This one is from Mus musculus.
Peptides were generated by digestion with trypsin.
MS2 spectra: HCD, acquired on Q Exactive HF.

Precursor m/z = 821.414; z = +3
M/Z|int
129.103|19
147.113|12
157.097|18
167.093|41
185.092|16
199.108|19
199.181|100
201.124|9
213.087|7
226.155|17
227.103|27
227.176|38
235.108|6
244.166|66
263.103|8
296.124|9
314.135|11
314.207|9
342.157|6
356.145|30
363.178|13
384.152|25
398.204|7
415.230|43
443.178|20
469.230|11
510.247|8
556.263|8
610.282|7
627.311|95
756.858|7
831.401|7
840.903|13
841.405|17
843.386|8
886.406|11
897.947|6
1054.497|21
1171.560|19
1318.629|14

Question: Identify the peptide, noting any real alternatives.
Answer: LISPEELPAH[Carbamidomethyl]FGGTLTDPDGNPK
Match probability: 0.90

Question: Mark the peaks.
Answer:
199.181	a2
627.311	y6
244.166	y2
415.230	y4
227.176	b2
356.145	int. PEE
227.103	int. PE
384.152	int. PDGN
443.178	int. SPEE
199.108	int. PE-CO
1171.560	y12
129.103	y1-H2O
157.097	int. SP-CO
841.405	y16++ M+1
226.155	y2-H2O
185.092	int. SP
1318.629	y13
840.903	y16++
363.178	int. PAH[Carbamidomethyl]
147.113	y1
314.135	int. SPE
469.230	int. PEEL
314.207	b3
296.124	int. SPE-H2O
201.124	int. IS
510.247	int. PAH[Carbamidomethyl]F
843.386	y8
213.087	int. DP
610.282	y6-NH3
398.204	y4-NH3
756.858	y14++
342.157	int. H[Carbamidomethyl]F

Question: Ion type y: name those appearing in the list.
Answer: y1, y2, y4, y6, y8, y12, y13, y14 and y16.

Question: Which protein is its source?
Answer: SEC14-like 3 (S. cerevisiae) (Sec14l3, Q5SQ27), residues 232 to 254.